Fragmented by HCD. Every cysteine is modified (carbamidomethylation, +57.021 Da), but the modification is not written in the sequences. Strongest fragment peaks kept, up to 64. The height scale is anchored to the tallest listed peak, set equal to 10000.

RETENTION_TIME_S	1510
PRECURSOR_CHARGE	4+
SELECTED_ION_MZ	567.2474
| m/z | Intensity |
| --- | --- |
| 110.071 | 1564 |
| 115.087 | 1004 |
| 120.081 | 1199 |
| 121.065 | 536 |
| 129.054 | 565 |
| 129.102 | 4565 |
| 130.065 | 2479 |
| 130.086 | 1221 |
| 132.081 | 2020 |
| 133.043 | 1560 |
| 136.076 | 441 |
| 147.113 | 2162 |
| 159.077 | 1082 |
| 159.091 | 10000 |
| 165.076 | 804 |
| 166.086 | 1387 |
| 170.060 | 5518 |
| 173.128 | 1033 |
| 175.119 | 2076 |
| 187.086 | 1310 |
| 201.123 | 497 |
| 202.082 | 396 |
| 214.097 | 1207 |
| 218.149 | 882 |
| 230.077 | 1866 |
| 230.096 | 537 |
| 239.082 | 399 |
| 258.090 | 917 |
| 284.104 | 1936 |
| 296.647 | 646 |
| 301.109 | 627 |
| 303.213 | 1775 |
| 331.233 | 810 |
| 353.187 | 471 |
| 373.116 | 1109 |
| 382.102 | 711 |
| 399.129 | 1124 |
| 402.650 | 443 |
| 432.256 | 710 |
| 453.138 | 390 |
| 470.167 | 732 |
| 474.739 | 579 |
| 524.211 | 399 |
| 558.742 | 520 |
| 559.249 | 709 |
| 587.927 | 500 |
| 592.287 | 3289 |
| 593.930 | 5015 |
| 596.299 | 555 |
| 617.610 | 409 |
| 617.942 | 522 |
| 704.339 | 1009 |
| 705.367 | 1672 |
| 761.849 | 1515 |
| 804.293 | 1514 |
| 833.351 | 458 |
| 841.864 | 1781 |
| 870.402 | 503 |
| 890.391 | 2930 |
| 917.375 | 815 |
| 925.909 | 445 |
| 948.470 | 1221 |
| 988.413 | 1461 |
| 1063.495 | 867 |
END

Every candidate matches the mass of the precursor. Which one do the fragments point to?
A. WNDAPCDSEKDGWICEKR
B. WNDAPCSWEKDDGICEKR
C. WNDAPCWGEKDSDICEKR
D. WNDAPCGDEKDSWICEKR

The answer is A, WNDAPCDSEKDGWICEKR. Tally of matched b and y ions: 18 for A, 13 for B, 13 for C and 13 for D.

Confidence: almost certain, 99%
Annotated peaks: 133.043 immonium C(cam) | 159.091 immonium W | 175.119 y1 | 202.082 int. ND-CO | 230.077 int. ND | 230.096 int. PC-CO | 258.090 int. PC | 284.104 b2-NH3 | 296.647 y4++ | 303.213 y2 | 353.187 y5++ | 373.116 int. PCD | 399.129 b3-NH3 | 432.256 y3 | 470.167 b4-NH3 | 474.739 y7++ | 592.287 y4 | 593.930 y14+++ | 596.299 y9++ | 617.610 y15+++ | 617.942 y15+++ 13C | 704.339 y11++ | 705.367 y5 | 761.849 y12++ | 833.351 y13-NH3++ | 841.864 y13++ | 890.391 y14++ | 925.909 y15++ | 948.470 y7 | 1063.495 y8